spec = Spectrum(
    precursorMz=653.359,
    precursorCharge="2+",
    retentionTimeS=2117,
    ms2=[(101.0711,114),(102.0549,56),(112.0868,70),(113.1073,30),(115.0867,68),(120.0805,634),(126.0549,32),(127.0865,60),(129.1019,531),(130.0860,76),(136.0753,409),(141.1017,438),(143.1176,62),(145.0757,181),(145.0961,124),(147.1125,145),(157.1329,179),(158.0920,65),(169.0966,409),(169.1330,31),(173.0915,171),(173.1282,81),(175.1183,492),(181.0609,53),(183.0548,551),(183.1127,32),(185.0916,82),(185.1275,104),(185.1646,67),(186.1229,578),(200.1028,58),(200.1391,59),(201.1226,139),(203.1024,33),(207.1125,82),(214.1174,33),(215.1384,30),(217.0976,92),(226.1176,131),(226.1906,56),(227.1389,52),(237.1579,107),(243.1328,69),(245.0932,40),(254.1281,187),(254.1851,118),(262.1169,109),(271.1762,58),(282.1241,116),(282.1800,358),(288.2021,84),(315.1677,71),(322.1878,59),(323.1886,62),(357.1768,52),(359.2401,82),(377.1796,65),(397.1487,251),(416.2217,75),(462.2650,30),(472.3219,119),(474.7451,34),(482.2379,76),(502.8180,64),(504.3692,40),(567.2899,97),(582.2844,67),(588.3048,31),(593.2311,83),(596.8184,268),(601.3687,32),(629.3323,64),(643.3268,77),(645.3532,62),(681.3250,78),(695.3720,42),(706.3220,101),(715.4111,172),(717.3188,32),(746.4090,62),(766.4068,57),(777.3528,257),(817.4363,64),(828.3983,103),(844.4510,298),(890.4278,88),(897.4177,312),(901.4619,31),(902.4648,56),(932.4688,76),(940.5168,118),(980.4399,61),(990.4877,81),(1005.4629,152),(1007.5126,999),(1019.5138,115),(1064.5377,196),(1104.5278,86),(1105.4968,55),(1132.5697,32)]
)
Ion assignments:
ion	m/z
immonium E	102.0549
immonium R-NH3	112.0868
immonium Y	136.0753
y1-NH3+	158.0920
y1+	175.1183
y2-NH3+	271.1762
b2-NH3+	282.1800
y2+	288.2021
int. NEL	357.1768
y3+	359.2401
b3+	462.2650
y4+	472.3219
y9-NH3++	588.3048
y9++	596.8184
y5+	601.3687
y6+	715.4111
y7+	844.4510
y8-NH3+	990.4877
y8+	1007.5126
Proposed sequence: LK(+57.02)YENELALR [70%] / anything else [30%]
Neutral mass: 1304.703 Da

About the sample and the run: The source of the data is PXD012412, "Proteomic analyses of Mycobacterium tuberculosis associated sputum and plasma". The study's record names Mycobacterium tuberculosis and Homo sapiens. The sample: extract: FASP tryptic digest. Protease for the digest: trypsin. Instrument: Q Exactive, HCD.